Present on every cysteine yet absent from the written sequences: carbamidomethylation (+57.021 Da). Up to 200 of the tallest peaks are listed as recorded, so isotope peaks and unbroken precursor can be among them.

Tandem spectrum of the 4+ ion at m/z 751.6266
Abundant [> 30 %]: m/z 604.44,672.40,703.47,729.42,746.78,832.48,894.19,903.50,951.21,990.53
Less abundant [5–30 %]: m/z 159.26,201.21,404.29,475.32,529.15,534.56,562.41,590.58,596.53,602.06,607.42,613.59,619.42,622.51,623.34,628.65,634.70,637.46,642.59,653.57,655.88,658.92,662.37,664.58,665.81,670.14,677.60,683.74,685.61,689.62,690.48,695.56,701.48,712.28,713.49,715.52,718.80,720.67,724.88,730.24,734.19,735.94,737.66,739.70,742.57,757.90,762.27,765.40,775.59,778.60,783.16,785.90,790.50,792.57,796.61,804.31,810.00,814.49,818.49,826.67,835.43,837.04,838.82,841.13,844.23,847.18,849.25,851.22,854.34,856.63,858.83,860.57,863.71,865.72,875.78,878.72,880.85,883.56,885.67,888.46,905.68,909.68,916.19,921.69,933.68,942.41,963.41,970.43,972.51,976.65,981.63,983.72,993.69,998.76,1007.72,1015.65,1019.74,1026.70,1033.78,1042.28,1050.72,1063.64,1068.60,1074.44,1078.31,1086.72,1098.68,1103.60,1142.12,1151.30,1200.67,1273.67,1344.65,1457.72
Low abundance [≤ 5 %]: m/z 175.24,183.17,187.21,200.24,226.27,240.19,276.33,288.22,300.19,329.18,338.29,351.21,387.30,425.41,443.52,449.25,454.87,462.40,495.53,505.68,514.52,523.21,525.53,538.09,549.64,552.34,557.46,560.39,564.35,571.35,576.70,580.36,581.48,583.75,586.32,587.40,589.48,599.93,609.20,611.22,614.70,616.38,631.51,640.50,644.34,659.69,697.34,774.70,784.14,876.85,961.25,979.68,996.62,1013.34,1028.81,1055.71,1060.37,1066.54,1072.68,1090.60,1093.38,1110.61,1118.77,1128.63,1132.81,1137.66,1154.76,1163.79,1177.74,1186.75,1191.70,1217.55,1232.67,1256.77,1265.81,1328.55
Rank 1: EREFQQKQQAALGSQGNLSAEVEAQTR
Certainty: 99%
Modified residues: none; Error: -1.1 ppm; Matched intensity: 41%; Bond coverage: 18 of 26; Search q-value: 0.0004; Protein match: V-type proton ATPase subunit G (ATP6V1G2, A0A6J0V1K6); Residues: 52-78; Precursor neutral mass: 3002.477 Da; Residues the ladder does not order: E1-F4, K7-A10, S14-Q15, Q25-T26
Fragment matches: 175.24: y1+, 404.29: y3+, 475.32: y4+, 604.44: y5+, 703.47: y6+, 832.48: y7+, 903.50: y8+, 990.53: y9+, 1103.60: y10+, 562.41: b4+, 690.48: b5+, 818.49: b6+, 1273.67: b10+, 637.46: b10++, 1344.65: b11+, 1457.72: b12+, 757.90: b13++, 865.72: b15++, 894.19: b16++, 951.21: b17++, 634.70: b17+++, 1007.72: b18++, 1086.72: b20++, 1151.30: b21++, 586.32: y5-H2O+, 814.49: y7-H2O+, 972.51: y9-H2O+, 792.57: b14-H2O++, 856.63: b15-H2O++, 998.76: b18-H2O++, 1042.28: b19-H2O++, 1142.12: b21-H2O++, 672.40: b5-H2O+ or b18+++, 729.42: b12++ or y21+++

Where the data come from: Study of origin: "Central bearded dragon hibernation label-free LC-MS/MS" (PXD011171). Material from Pogona vitticeps was analysed. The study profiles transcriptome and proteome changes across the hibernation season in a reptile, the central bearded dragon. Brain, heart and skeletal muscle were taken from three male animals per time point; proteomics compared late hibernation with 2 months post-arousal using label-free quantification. The proteins were cleaved with trypsin. MS used: Orbitrap Fusion Lumos. Low-resolution MS/MS; allow 0.5 m/z on fragment masses.